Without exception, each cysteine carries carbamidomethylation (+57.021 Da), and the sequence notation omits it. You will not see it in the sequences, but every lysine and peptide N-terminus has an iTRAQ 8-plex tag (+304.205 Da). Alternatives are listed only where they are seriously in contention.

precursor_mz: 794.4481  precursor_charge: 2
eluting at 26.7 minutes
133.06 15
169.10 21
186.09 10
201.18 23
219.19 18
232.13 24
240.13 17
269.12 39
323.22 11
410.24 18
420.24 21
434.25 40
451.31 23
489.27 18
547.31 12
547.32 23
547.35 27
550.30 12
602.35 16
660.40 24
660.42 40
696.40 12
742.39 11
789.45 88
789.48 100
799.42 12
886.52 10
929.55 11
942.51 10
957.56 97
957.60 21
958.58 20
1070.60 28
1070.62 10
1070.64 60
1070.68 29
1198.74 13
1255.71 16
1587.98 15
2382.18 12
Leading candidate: EILEPAIQGTVN (near certain, 99%)
Matched intensity: 48%
Bonds covered: 10 of 11
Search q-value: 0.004
Measured neutral mass: 1586.882 Da
Peptide ends: one end was not made by the enzyme
Order not shown by the fragments: Q8-G9
Explained peaks: 133.06 -> y1, 232.13 -> y2, 799.42 -> y8, 434.25 -> b1, 547.35 -> b2, 660.42 -> b3, 789.45 -> b4, 886.52 -> b5, 957.56 -> b6, 1070.64 -> b7, 1255.71 -> b9, 929.55 -> a6, 169.10 -> internal-PA, 186.09 -> internal-QG, 410.24 -> internal-PAIQ

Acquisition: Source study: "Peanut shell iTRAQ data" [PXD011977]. The sample was obtained from Arachis hypogaea. Sample details: run type: fraction series; material: shell; extract: high-pH reversed-phase peptide fraction; itraq channels: mixed treatment conditions. The peptides come from proteins digested with trypsin. Instrument = TripleTOF 5600.